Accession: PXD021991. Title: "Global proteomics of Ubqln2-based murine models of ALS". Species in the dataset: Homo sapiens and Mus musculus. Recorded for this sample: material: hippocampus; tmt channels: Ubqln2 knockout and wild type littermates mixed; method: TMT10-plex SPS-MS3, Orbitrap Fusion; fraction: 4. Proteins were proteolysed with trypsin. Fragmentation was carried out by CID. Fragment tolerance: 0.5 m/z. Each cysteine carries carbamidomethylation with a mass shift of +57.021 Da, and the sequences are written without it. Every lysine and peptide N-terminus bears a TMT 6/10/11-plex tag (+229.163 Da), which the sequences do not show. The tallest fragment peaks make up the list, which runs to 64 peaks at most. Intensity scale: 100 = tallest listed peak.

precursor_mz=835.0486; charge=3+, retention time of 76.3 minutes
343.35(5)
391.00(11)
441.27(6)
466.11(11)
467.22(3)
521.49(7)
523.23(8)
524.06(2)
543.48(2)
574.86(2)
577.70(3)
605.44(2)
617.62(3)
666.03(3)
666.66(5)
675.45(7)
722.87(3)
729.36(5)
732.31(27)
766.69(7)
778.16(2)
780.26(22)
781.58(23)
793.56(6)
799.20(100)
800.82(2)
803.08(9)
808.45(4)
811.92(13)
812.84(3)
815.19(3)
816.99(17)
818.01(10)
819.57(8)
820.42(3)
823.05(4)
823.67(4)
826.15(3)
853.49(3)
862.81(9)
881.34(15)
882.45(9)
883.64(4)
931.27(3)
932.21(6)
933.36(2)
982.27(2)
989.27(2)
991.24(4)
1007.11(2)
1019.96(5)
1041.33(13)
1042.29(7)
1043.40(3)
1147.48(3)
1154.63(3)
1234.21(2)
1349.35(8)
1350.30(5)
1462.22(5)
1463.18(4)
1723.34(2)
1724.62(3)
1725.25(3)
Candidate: IAEGESDTDSDLCTPCGPPPR (0.99)
PTMs: only the fixed ones
Monoisotopic mass: 2502.1206 Da
Mass error: +1.4 ppm
Explained intensity: 41%
Bond coverage: 10 of 20
Observed mass: 2502.124 Da
Stretches of unproven order: I1-E5, S6-D7, T8-D9, P15-C16, P18-R21
Assigned peaks: 466.11 y4, 523.23 y5, 780.26 y7, 391.00 y7^2, 881.34 y8, 441.27 y8^2, 1041.33 y9, 577.70 y10^2, 729.36 b5, 931.27 b7, 1147.48 b9, 617.62 b10^2, 1349.35 b11, 732.31 b12^2, 811.92 b13^2, 862.81 b14^2, 722.87 b12-H2O^2, 803.08 b13-H2O^2, 467.22 y4 13C, 524.06 y5 13C, 882.45 y8 13C, 1042.29 y9 13C, 1350.30 b11 13C